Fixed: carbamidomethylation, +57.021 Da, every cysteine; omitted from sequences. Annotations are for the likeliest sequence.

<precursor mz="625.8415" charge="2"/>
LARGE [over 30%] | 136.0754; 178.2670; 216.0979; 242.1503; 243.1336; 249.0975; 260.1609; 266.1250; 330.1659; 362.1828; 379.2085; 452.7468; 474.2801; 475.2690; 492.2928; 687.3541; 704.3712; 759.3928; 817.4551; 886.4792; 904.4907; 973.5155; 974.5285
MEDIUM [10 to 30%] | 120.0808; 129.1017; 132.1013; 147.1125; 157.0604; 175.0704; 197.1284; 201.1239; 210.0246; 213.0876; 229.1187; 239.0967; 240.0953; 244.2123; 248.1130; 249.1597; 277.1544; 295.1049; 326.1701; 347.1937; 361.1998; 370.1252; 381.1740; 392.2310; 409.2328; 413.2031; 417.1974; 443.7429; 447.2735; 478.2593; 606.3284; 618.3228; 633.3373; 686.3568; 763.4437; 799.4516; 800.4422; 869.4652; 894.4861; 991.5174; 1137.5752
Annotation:
132.1013,y1 +L
260.1609,y2 +Q
347.1937,y3 +S
759.3928,y7
266.1250,b2 +QH
379.2085,b3 +L
492.2928,b4 +L
704.3712,b6 +PD
817.4551,b7 +L
409.2328,b7(2+)
904.4907,b8 +S
452.7468,b8(2+)
991.5174,b9 +S
242.1503,y2-H2O
243.1336,y2-NH3
330.1659,y3-NH3
417.1974,y4-NH3
248.1130,b2-H2O
249.0975,b2-NH3
361.1998,b3-H2O
362.1828,b3-NH3
474.2801,b4-H2O
475.2690,b4-NH3
686.3568,b6-H2O
687.3541,b6-NH3
799.4516,b7-H2O
886.4792,b8-H2O
443.7429,b8-H2O(2+)
973.5155,b9-H2O
157.0604,internal SS-H2O
175.0704,internal SS
201.1239,internal LS
213.0876,internal PD
216.0979,internal SQ
229.1187,internal DL
326.1701,internal LPD
413.2031,internal PDLS
Match: QHLLPDLSSQL
Match probability: 99%
Close rivals: none in contention
Elemental formula: C55H91N15O18
Monoisotopic mass: 1249.6667 Da
Precursor mass error: +1.4 ppm
Intensity explained: 70%
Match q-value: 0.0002
Order taken from the database: Q1-H2, P5-D6

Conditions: Sample: Mus musculus. The proteins were cleaved with trypsin. MS/MS on Orbitrap Fusion Lumos, fragmentation by HCD.